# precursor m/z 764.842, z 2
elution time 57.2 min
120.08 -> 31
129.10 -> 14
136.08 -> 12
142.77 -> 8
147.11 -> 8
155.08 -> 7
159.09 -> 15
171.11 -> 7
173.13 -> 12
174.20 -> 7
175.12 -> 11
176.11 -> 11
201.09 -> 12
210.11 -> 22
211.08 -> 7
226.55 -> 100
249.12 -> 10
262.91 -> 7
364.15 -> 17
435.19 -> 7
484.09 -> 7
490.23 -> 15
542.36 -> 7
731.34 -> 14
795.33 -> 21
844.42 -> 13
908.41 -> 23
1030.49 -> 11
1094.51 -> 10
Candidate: FTDAWLSM[Oxidation]AGNGDK
Estimated confidence: almost certain
Calculated monoisotopic mass: 1527.6664 Da
Precursor neutral mass: 1527.669 Da
Residues the ladder does not order: F1-T2, S7-A9, G10-D13
Fragment annotation: 120.08 [imm(F)]; 129.10 [y1-H2O]; 147.11 [y1]; 159.09 [imm(W)]; 249.12 [b2]; 364.15 [b3]; 435.19 [b4]; 490.23 [y5]; 731.34 [y8-CH4SO]; 795.33 [y8]; 844.42 [y9-CH4SO]; 908.41 [y9]; 1030.49 [y10-CH4SO]; 1094.51 [y10]

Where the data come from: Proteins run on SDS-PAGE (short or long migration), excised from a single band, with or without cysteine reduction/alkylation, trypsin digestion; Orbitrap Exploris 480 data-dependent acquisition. Experimental condition: material: tomb wall material. Cleavage enzyme: trypsin. For these measurements the instrument was Orbitrap Exploris 480 and fragmentation was done by HCD.